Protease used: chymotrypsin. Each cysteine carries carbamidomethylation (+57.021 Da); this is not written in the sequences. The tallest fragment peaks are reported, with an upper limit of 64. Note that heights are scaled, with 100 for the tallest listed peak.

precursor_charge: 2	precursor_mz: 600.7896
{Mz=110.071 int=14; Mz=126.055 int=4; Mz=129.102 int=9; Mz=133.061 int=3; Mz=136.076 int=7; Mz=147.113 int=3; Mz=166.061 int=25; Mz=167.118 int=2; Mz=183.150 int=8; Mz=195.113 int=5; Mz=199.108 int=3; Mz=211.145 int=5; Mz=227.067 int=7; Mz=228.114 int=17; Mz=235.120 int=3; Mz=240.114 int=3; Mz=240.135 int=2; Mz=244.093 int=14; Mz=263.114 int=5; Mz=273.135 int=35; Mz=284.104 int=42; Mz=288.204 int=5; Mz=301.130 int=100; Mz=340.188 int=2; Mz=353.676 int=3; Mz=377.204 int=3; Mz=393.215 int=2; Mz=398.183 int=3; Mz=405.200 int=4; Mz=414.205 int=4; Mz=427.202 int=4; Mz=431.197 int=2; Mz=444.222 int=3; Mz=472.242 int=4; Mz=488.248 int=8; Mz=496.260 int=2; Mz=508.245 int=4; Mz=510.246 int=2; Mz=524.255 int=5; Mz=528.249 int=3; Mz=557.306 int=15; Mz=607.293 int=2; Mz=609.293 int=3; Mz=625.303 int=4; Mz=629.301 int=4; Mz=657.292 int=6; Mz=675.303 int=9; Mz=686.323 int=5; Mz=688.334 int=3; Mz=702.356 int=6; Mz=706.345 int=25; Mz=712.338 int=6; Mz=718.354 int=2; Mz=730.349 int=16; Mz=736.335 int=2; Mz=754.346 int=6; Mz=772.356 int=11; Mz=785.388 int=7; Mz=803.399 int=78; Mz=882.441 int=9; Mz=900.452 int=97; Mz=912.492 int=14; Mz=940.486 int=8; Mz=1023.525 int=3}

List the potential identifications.
#1 YHPPPTMTEK: 0.99

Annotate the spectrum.
147.113 = y1+, 377.204 = y3+, 508.245 = y4+, 609.293 = y5+, 706.345 = y6+, 353.676 = y6++, 803.399 = y7+, 900.452 = y8+, 301.130 = b2+, 398.183 = b3+, 129.102 = y1-H2O+, 688.334 = y6-H2O+, 785.388 = y7-H2O+, 882.441 = y8-H2O+, 273.135 = a2+, 167.118 = PP-CO internal, 195.113 = PP internal, 199.108 = PT internal, 235.120 = HP internal, 393.215 = PPPT internal, 427.202 = PPTM internal, 431.197 = PTMT internal, 524.255 = PPPTM internal, 528.249 = PPTMT internal, 625.303 = PPPTMT internal, 657.292 = PPTMTE internal, 110.071 = H immonium, 136.076 = Y immonium

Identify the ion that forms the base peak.
The ion b2+ accounts for m/z 301.130: the first 2 residues (YH), charge 1+.

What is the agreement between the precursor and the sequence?
theoretical_mz=600.7895; error=+0.1 ppm.

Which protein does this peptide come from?
Small ribosomal subunit protein uS15m (mrps-15, Q9NAP9), residues 321 to 330.